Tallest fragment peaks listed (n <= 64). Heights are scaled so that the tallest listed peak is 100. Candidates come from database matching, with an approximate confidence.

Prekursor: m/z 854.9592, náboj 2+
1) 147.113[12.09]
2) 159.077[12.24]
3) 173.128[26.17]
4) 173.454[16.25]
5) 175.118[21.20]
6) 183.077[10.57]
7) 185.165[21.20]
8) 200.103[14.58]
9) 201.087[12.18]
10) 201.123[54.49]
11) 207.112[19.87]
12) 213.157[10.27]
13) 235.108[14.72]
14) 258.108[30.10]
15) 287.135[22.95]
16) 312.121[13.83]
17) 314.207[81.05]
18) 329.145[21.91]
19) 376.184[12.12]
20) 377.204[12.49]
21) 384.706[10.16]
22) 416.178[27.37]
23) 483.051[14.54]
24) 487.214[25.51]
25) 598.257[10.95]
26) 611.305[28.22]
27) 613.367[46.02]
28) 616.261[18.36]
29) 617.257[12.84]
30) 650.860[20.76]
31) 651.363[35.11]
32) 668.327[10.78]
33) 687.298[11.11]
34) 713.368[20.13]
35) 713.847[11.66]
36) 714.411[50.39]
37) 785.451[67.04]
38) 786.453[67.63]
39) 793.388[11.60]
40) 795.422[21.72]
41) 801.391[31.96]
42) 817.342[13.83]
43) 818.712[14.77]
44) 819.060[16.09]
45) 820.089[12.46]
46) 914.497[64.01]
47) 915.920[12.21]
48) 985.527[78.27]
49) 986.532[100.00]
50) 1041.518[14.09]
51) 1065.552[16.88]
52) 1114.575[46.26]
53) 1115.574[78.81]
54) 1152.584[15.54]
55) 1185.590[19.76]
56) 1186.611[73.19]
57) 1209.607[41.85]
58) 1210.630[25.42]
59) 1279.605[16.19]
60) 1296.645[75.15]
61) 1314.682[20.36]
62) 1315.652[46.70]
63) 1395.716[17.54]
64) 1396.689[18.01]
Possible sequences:
1. TVLVSGSGNVAIYATEK [0.99]
Formula: C75H125N19O26 | Calculated mass: 1707.9043 Da | Precursor error: -0.3 ppm | Explained intensity: 31% | Cleavages seen: 11 of 16 | Precursor neutral mass: 1707.904 Da
Peaks accounted for: 147.113 y1 | 377.204 y3 | 611.305 y5 | 795.422 y7 | 1065.552 y10 | 1152.584 y11 | 1209.607 y12 | 1296.645 y13 | 1395.716 y14 | 201.123 b2 | 314.207 b3 | 914.497 b10 | 985.527 b11 | 1279.605 y13-NH3 | 173.128 a2

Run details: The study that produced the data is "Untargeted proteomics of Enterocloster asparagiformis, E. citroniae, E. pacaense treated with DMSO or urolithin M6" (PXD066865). The sample: material: cell lysate; treatment: vehicle (DMSO); time: 4 h. Enzyme used for proteolysis: trypsin. What were the spectra measured on? Orbitrap Fusion.